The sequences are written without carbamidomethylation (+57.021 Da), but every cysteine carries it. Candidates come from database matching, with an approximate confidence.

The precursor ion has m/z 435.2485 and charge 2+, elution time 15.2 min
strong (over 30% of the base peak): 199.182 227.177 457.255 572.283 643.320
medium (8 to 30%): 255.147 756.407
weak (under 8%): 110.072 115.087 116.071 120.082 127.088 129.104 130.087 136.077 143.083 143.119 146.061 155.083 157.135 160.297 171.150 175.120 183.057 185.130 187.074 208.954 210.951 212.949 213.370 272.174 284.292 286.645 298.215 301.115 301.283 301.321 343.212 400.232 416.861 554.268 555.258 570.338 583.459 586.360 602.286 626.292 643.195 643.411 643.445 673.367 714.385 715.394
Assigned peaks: 643.320: y7, 199.182: a2, 457.255: y5, 572.283: y6, 227.177: b2, 756.407: y8, 255.147: y2-NH3, 272.174: y2, 400.232: y4, 175.120: y1, 157.135: LA-CO internal, 185.130: LA internal, 626.292: y7-NH3, 555.258: y6-NH3, 286.645: y6++, 187.074: AN[+0.9840] internal, 343.212: y3, 298.215: b3, 301.115: AN[+0.9840]GG internal
Leading candidate: ILAN[+0.9840]GGAPR (0.99)
Mods: deamidation on N4
Mass error: +6.6 ppm
Source protein: Fibronectin type III domain-containing protein 1 (FNDC1, Q4ZHG4)
Protein positions: 513-521
Organism: Homo sapiens
Measured neutral mass: 868.482 Da

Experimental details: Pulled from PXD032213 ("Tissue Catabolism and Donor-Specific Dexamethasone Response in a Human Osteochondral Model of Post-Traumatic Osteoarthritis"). The sample analysed here came from Homo sapiens. Sample details: material: explant culture medium; clinical group: normal (Collins grade 0-1); treatment: no treatment; time: pooled medium days 3-21; medium: low-glucose phenol red-free DMEM. Proteolytic enzyme: trypsin. Acquisition: HCD on Q Exactive HF-X.